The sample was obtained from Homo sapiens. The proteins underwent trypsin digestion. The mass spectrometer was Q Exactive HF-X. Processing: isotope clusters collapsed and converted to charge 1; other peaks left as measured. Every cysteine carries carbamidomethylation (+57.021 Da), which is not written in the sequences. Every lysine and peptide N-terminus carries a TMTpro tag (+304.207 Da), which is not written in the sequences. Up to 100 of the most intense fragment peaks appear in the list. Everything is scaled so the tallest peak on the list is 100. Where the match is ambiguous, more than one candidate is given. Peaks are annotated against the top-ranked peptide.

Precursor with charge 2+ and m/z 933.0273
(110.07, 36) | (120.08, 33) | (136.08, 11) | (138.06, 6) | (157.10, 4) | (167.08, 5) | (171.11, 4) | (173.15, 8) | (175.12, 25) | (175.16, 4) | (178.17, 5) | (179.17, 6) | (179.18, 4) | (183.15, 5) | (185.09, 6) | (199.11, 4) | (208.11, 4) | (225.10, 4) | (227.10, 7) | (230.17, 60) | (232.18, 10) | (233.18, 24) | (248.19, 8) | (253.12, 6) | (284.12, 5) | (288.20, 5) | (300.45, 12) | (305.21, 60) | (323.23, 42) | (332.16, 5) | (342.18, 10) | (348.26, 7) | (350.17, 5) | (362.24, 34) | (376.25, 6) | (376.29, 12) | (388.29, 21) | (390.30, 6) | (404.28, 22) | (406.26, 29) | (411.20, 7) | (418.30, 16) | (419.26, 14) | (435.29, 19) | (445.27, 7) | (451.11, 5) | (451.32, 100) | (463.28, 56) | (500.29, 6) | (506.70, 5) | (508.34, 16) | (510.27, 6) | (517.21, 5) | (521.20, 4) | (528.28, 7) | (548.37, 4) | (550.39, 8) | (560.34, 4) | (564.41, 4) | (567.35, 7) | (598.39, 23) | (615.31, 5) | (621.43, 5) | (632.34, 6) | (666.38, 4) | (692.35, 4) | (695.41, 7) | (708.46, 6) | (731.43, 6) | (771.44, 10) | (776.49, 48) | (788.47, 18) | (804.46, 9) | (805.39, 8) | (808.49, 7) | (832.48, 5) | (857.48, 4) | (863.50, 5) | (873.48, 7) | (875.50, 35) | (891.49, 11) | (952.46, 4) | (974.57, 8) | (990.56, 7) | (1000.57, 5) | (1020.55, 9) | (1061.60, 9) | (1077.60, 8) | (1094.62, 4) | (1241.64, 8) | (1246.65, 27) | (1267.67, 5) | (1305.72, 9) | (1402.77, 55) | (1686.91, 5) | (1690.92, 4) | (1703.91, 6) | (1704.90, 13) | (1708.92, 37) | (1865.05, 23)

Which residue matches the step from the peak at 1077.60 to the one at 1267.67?
A gap of 190.07 fits tryptophan (W) with oxidation to kynurenine, residue mass 190.07.

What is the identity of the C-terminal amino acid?
K, that is, lysine.

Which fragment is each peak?
mz,ion
120.08,F immonium
305.21,intact tag
332.16,int. PFS
342.18,int. PPF
362.24,b1
435.29,a2
445.27,b2-H2O
451.32,y1
463.28,b2
528.28,int. PPFSV
560.34,b3
598.39,y2
615.31,int. PPFSVS
771.44,y3-NH3
788.47,y3
804.46,b5
857.48,y4-H2O
863.50,a6
873.48,b6-H2O
875.50,y4
891.49,b6
974.57,y5
990.56,b7
1061.60,y6
1077.60,b8
1267.67,b9
1305.72,y8
1402.77,y9
1865.05,precursor

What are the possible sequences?
GTPPFSVSW[Trp->Kynurenin]FK - 90%

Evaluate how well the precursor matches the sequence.
The error is +1.1 ppm relative to the theoretical m/z of 933.0263.

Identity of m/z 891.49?
The ion b6 accounts for m/z 891.49: the first 6 residues (GTPPFS), charge 1+.